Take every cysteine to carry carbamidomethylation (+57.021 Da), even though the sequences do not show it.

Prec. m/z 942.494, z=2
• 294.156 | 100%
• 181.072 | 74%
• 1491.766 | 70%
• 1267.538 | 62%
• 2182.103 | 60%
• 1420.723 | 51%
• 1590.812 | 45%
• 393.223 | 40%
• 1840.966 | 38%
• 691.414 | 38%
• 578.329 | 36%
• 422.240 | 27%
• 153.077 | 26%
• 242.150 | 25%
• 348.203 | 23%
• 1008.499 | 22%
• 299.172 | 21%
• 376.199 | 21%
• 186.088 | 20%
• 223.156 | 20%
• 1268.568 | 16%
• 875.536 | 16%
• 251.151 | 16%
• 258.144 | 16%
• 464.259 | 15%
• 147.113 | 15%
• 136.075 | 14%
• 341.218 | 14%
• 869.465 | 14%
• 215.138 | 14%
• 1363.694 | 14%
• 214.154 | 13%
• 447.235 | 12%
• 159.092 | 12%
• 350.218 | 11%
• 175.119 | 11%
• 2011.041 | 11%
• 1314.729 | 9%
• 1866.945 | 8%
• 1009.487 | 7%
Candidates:
- [Carbamyl]-HIVAGNMQDAILGVFQK (90%)
Mods: carbamylation on the N-terminus
Theoretical neutral mass: 1882.9724 Da
Explained intensity: 50%
Cleavages seen: 9 of 16
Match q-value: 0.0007
Protein match: Exportin-2 (NEMVEDRAFT_v1g185581, A7S4K7)
Taxon: Nematostella vectensis
Precursor neutral mass: 1882.973 Da
Residues the ladder does not order: G5-D9, A10-I11, G13-V14, F15-Q16
Interpreted peaks: b2 = 294.156; b1 = 181.072; y14 = 1491.766; y13 = 1420.723; b3 = 393.223; y6 = 691.414; y5 = 578.329; y3 = 422.240; a1 = 153.077; y8 = 875.536; y2-17 = 258.144; b4 = 464.259; y1 = 147.113; int(IVAG) = 341.218

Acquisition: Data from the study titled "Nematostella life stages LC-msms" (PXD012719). The sample was taken from Nematostella vectensis. Digestion enzyme: trypsin. Measurements were performed with Q Exactive as the instrument. Peaks come from MaxQuant's processed lists, in which most multiply charged fragments are given as 1+.